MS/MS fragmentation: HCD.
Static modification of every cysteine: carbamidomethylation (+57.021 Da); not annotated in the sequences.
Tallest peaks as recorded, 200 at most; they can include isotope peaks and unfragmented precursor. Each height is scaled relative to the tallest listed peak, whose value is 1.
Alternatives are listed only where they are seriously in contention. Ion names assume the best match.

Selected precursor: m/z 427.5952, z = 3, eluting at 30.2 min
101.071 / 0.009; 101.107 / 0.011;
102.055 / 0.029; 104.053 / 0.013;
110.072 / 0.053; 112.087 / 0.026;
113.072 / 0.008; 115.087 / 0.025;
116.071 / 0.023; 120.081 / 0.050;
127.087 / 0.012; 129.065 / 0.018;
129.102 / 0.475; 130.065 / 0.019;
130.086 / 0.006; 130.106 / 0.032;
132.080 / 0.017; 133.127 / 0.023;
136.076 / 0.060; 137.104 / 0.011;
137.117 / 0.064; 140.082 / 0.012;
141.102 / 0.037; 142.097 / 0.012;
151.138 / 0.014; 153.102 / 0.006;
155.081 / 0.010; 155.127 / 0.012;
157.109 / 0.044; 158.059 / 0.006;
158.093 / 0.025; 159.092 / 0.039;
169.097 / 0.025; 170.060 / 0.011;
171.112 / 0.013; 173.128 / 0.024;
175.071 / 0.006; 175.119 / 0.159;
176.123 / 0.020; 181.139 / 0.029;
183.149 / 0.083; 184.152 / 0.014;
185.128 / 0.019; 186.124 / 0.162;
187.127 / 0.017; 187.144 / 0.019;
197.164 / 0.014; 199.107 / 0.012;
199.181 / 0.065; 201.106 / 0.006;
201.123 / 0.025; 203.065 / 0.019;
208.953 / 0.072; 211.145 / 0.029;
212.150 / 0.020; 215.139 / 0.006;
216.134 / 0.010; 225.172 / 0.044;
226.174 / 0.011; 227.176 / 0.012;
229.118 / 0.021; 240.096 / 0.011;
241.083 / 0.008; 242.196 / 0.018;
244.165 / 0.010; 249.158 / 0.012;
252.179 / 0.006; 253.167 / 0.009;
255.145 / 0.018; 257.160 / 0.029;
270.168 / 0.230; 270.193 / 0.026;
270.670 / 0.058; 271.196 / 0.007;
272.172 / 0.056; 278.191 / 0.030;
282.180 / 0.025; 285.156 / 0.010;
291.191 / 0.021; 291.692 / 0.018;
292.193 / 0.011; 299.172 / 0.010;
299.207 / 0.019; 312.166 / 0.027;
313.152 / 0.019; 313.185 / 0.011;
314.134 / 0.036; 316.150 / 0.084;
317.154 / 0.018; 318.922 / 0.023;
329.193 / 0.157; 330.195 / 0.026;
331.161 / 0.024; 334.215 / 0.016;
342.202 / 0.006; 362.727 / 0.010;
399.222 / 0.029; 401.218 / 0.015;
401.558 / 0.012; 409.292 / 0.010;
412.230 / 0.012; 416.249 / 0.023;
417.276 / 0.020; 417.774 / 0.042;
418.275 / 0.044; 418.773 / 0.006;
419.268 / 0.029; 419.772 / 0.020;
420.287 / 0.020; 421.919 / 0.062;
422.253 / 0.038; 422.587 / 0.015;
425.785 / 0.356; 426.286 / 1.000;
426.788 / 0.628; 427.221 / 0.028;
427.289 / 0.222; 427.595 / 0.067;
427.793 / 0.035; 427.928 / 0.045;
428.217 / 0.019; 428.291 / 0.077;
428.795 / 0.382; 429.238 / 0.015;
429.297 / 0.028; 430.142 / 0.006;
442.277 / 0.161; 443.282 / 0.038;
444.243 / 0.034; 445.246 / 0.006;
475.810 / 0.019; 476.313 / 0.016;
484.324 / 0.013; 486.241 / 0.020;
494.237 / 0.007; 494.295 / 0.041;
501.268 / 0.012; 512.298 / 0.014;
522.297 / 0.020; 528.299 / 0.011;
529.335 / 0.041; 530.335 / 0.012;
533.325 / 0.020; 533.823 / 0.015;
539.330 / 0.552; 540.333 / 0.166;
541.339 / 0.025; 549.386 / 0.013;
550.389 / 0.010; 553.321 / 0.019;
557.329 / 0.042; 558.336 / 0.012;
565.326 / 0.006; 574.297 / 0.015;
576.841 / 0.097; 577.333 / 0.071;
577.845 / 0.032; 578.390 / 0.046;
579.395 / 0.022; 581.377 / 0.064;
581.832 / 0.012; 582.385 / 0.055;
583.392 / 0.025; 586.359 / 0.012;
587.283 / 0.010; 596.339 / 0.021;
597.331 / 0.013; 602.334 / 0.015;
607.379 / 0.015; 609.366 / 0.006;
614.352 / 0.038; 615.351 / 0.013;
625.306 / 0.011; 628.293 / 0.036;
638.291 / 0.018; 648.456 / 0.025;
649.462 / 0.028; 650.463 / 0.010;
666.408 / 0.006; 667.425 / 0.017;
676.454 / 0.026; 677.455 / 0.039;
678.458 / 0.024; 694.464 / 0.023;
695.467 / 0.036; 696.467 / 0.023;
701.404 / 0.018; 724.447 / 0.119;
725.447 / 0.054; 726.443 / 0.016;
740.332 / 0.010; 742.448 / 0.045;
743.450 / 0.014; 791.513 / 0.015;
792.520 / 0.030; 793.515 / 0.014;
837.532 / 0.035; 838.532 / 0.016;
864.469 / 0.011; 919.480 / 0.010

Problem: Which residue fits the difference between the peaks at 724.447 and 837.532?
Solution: With a residue mass of 113.084, leucine or isoleucine (L/I) matches the gap of 113.085.

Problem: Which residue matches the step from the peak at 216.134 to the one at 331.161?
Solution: The residue matching the gap of 115.027 is aspartate (D), residue mass 115.027.

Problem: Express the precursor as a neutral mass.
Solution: 1279.764 Da, the result of (m/z minus 1.00728) times 3.

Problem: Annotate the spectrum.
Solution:
101.107 → a1
112.087 → imm. R-NH3
157.109 → y1-H2O
158.093 → y1-NH3
175.119 → y1
176.123 → y1 isotope
199.107 → b2-NH3
216.134 → b2
255.145 → y2-NH3
270.168 → y5^2
270.670 → y5^2 isotope
272.172 → y2
299.207 → internal-LGK
312.166 → y3-NH3
313.152 → b3-H2O
314.134 → b3-NH3
316.150 → internal-SDL
317.154 → internal-SDL isotope
329.193 → y3
330.195 → y3 isotope
331.161 → b3
334.215 → y6^2
342.202 → internal-DLL
362.727 → y7^2
399.222 → internal-DLLG
416.249 → a4
419.268 → y8^2
419.772 → y8^2 isotope
421.919 → precursor-NH3^3
422.253 → precursor-NH3^3 isotope
422.587 → precursor-NH3^3 2nd isotope
427.595 → precursor^3
427.928 → precursor^3 isotope
429.238 → internal-SDLL
442.277 → y4
443.282 → y4 isotope
444.243 → b4
445.246 → b4 isotope
475.810 → y9^2
476.313 → y9^2 isotope
529.335 → a5
530.335 → a5 isotope
533.325 → y10^2
533.823 → y10^2 isotope
539.330 → y5
540.333 → y5 isotope
541.339 → y5 2nd isotope
557.329 → b5
558.336 → b5 isotope
576.841 → y11^2
586.359 → a6
596.339 → b6-H2O
597.331 → b6-NH3
614.352 → b6
615.351 → b6 isotope
667.425 → y6
724.447 → y7
725.447 → y7 isotope
742.448 → b7
743.450 → b7 isotope
837.532 → y8
838.532 → y8 isotope

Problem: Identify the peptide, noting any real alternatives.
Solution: KSDLLGKPLGPR, probability 0.99

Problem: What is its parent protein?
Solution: Ribonucleoprotein PTB-binding 1 (RAVER1, Q8IY67), residues 190 to 201.

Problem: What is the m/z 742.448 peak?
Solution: The signal at m/z 742.448 is annotated b7: the first 7 residues (KSDLLGK), charge 1+.

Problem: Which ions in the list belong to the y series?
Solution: y1, y2, y3, y4, y5, y6, y7, y8, y9, y10 and y11.